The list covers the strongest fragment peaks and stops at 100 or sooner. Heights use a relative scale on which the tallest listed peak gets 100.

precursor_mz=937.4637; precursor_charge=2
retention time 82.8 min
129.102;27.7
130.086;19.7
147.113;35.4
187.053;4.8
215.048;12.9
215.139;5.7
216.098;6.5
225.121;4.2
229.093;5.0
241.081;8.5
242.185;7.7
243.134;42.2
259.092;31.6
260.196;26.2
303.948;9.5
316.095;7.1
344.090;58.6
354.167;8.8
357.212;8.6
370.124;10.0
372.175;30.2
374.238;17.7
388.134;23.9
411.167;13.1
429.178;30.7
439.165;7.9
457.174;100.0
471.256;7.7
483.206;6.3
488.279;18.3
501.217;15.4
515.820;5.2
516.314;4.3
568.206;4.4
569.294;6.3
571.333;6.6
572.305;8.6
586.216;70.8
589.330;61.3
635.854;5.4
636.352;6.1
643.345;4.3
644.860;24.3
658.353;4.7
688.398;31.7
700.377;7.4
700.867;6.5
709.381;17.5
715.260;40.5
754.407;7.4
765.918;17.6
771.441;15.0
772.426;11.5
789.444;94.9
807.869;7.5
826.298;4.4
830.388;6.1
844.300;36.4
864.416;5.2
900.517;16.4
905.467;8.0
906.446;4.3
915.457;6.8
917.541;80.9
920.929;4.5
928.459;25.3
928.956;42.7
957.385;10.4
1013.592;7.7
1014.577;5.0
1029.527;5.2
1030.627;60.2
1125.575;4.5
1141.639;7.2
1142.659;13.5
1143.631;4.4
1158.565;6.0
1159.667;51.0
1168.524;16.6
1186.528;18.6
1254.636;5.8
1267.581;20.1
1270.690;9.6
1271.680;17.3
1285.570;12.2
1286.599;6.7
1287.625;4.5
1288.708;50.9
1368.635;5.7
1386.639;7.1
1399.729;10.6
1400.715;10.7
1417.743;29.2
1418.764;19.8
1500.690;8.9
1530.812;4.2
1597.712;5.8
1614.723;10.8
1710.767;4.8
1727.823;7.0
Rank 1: C[Pyro-carbamidomethyl]AELEEELKTVTNNLK (0.75)
Ions assigned: 147.113 y1 | 260.196 y2 | 374.238 y3 | 488.279 y4 | 589.330 y5 | 688.398 y6 | 789.444 y7 | 917.541 y8 | 1030.627 y9 | 515.820 y9^2 | 1159.667 y10 | 1288.708 y11 | 644.860 y11^2 | 1417.743 y12 | 709.381 y12^2 | 765.918 y13^2 | 215.048 b2 | 344.090 b3 | 457.174 b4 | 586.216 b5 | 715.260 b6 | 844.300 b7 | 957.385 b8 | 1186.528 b10 | 1386.639 b12 | 1500.690 b13 | 1614.723 b14 | 807.869 b14^2 | 1727.823 b15 | 864.416 b15^2 | 129.102 y1-H2O | 130.086 y1-NH3 | 242.185 y2-H2O | 357.212 y3-NH3 | 471.256 y4-NH3 | 572.305 y5-NH3 | 771.441 y7-H2O | 772.426 y7-NH3 | 900.517 y8-NH3 | 1013.592 y9-NH3 | 571.333 y10-H2O^2 | 1270.690 y11-H2O | 1271.680 y11-NH3 | 635.854 y11-H2O^2 | 636.352 y11-NH3^2 | 1399.729 y12-H2O | 1400.715 y12-NH3 | 700.377 y12-H2O^2 | 700.867 y12-NH3^2 | 439.165 b4-H2O | 568.206 b5-H2O | 826.298 b7-H2O | 1168.524 b10-H2O | 1267.581 b11-H2O | 1368.635 b12-H2O | 1597.712 b14-NH3 | 1710.767 b15-NH3 | 187.053 a2 | 316.095 a3 | 429.178 a4 | 928.459 precursor-H2O^2 | 928.956 precursor-NH3^2 | 215.139 EL-CO internal | 216.098 TN internal | 225.121 EL-H2O internal | 229.093 NN internal | 241.081 EE-H2O internal | 243.134 EL internal | 259.092 EE internal | 354.167 ELE-H2O internal | 370.124 EEE-H2O internal | 372.175 ELE internal | 388.134 EEE internal | 501.217 ELEE internal

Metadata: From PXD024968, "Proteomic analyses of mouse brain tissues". The origin of the sample is Mus musculus. Enzyme: trypsin. The instrument was Q Exactive HF, and the fragmentation method was HCD.